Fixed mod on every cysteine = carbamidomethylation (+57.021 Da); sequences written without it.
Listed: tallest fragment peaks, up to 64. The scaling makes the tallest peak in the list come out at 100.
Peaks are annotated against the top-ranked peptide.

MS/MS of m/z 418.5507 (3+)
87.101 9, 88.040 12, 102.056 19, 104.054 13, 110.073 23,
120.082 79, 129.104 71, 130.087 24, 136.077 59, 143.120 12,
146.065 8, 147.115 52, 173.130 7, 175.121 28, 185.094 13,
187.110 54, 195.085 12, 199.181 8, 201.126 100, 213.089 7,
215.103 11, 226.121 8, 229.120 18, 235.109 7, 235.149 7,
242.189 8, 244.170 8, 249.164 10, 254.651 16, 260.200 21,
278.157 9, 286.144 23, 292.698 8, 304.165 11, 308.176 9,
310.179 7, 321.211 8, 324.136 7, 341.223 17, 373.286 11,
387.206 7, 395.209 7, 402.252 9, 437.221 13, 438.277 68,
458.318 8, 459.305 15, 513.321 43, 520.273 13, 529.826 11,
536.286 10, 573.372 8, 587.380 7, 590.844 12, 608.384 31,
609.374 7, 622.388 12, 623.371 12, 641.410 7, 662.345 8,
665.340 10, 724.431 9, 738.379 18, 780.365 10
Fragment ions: 88.040 is a1, 102.056 is immonium E, 104.054 is immonium M, 110.073 is immonium H, 129.104 is y1-H2O, 130.087 is y1-NH3, 147.115 is y1, 187.110 is a2, 215.103 is b2, 278.157 is y2, 310.179 is y5++, 520.273 is y4
Match: DVPDHAVLEMK (very high)
Mods: none; Formula: C54H88N14O18S; Error: +14.4 ppm; Share of listed intensity explained: 26%; Backbone bonds with an ion: 5 of 10; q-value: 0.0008; Source protein: Heterogeneous nuclear ribonucleoprotein U-like protein 1 (HNRNPUL1, Q9BUJ2); Protein positions: 552-562; Taxon: Homo sapiens; Measured neutral mass: 1252.630 Da; Order taken from the database: D1-V2, P3-A6, L8-E9

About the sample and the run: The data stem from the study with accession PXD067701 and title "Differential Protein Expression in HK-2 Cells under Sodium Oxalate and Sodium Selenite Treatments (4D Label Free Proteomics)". The sample was prepared from Homo sapiens. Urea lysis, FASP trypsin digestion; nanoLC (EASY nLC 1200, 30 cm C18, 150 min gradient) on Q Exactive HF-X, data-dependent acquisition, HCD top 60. Experimental condition: strain: HK-2; material: cells. The digest was prepared with trypsin. Precursor fragmentation: HCD.